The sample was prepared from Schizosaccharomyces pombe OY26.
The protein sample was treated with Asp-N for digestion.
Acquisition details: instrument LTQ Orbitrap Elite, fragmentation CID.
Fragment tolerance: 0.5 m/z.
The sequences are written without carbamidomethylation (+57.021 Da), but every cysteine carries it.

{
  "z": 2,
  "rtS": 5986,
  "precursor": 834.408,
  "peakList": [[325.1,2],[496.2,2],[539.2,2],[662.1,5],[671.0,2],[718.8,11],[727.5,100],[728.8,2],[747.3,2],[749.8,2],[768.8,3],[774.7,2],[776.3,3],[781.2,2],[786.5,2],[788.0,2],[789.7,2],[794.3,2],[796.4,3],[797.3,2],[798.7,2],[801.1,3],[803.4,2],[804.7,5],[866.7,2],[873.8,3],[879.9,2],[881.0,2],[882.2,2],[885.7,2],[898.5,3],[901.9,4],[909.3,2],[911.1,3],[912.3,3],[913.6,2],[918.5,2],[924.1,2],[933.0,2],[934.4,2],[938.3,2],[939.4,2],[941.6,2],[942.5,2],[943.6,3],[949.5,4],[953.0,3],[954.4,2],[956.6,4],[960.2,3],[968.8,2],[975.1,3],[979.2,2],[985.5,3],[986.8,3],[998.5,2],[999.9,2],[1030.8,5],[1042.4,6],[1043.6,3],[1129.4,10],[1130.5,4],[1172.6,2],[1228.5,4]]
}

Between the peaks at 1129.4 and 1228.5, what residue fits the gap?
Measured gap 99.1 versus residue mass 99.1: a match to valine (V).

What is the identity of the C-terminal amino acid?
L/I, that is, leucine or isoleucine.

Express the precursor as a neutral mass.
From (m/z − 1.00728) × 2 we get 1666.801 Da.

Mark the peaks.
496.2: y4 | 898.5: y7 +CEL | 985.5: y8 +S | 1129.4: y10 +SG | 1228.5: y11 +V | 727.5: y13++ +PQ | 539.2: b5 | 912.3: b9-H2O | 718.8: y13-H2O++ or y13-NH3++ | 1130.5: y10 M+1

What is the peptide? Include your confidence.
DVPQVSGSCELNLHL
Reliability: 99%